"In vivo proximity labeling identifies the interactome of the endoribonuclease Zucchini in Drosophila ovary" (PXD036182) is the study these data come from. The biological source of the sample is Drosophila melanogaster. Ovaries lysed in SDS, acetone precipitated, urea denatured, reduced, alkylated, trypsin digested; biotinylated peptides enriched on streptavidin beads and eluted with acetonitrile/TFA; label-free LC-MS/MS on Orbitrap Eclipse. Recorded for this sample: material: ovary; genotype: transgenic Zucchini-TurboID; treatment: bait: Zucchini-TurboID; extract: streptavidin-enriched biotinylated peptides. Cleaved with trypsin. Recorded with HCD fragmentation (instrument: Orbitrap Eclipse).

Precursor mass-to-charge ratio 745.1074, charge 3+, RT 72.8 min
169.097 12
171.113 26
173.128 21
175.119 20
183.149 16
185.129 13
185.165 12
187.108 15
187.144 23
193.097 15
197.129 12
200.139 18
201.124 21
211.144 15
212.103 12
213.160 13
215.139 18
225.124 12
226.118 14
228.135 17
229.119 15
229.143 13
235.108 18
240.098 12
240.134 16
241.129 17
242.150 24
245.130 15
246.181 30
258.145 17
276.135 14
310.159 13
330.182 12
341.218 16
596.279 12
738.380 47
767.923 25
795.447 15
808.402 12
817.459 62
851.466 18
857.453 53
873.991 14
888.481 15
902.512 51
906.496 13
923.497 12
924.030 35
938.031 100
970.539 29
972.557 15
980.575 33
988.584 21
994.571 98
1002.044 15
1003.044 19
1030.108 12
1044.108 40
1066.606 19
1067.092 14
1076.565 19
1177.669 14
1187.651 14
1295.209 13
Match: TRPFEYLRLTSLGVIGALVK, good, 90%
PTMs: none
Error: +0.4 ppm
Protein: CCR4-NOT transcription complex subunit 9 (Rcd-1, Q7JVP2)
Fragment assignments:
- b17++, 938.031
- b18++, 994.571
- b14++, 817.459
- b16++, 902.512
- b19++, 1044.108
- y2, 246.181
- b13++, 767.923
- int(IGA), 242.150
- y18++, 988.584
- b2-NH3, 241.129
- int(SLG), 258.145
- int(VIGA), 341.218
- int(SLG-H2O), 240.134
- b15++, 873.991